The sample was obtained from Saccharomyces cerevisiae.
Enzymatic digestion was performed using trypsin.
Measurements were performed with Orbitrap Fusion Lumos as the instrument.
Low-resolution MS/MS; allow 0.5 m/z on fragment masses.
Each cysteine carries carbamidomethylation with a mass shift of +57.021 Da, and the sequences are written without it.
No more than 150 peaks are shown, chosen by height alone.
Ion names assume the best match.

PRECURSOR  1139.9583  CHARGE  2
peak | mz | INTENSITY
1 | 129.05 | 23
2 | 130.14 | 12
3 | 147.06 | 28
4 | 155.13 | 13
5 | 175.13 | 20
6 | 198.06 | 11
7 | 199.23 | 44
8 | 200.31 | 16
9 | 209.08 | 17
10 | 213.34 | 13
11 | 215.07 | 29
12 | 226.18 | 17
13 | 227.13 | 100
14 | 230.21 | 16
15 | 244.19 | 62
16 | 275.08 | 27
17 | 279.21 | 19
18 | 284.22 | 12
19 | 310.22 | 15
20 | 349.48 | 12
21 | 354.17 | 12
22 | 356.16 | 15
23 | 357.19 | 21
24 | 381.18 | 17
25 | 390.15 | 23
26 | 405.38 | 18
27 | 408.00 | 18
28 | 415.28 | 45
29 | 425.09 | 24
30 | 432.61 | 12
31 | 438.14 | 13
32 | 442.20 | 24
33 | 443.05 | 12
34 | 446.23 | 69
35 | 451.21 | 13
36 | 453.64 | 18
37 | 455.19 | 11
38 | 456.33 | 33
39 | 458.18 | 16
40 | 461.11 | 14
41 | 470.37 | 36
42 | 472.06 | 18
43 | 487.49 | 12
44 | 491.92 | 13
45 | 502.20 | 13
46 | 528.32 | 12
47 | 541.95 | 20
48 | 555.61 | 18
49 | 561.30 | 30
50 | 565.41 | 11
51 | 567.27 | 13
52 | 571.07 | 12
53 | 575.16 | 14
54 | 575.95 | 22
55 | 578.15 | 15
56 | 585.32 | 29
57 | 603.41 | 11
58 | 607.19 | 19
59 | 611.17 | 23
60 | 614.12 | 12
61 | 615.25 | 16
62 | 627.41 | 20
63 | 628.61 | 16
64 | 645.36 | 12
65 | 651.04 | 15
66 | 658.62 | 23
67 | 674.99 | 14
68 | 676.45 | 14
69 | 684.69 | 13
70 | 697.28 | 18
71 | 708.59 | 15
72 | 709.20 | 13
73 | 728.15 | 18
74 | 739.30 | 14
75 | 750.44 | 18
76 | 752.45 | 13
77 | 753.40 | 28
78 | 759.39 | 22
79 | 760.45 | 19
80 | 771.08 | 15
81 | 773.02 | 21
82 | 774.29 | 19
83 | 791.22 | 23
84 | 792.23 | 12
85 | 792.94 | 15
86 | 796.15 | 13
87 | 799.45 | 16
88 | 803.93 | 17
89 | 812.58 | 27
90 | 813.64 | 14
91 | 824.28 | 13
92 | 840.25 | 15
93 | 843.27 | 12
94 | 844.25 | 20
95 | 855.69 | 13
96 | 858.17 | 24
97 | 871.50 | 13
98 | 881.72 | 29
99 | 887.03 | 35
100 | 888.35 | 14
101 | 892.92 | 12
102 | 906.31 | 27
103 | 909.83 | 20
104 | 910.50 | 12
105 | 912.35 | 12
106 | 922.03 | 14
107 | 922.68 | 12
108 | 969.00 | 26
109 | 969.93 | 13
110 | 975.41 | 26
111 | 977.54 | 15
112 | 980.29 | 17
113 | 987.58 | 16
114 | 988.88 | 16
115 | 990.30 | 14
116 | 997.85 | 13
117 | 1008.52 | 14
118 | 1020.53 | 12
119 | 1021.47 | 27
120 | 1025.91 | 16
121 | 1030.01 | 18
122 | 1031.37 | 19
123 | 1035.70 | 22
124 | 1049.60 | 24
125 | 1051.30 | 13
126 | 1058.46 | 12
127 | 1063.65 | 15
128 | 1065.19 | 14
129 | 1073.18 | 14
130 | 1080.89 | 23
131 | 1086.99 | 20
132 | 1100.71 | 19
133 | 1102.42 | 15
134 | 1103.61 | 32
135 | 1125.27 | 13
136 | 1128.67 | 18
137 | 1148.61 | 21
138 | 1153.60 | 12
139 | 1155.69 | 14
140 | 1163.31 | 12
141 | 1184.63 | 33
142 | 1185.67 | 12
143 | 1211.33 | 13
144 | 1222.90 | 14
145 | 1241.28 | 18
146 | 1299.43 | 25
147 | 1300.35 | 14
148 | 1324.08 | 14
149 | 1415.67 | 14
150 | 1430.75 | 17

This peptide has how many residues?
19 residues in total.

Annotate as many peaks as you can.
* 147.06 = y1 +K
* 275.08 = y2 +K
* 446.23 = y4 +GN
* 561.30 = y5 +D
* 791.22 = y7 +DD
* 906.31 = y8 +D
* 1184.63 = y10 +YD
* 1299.43 = y11 +D
* 227.13 = b2 +IL
* 356.16 = b3 +E
* 470.37 = b4 +N
* 750.44 = b6 +IS(ph)
* 980.29 = b8 +DD
* 129.05 = y1-H2O
* 774.29 = y7-NH3
* 888.35 = y8-H2O
* 209.08 = b2-H2O
* 199.23 = a2
* 442.20 = a4
* 792.23 = y7 M+1
* 1185.67 = y10 M+1
* 1300.35 = y11 M+1

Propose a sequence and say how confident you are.
ILENIS(ph)DDDYDDDDDGNKK
ID confidence: 99%

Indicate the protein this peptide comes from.
Bud site selection protein 27 (BUD27, P43573), residues 575 to 593.

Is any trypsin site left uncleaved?
Yes: after K18 (1 in all).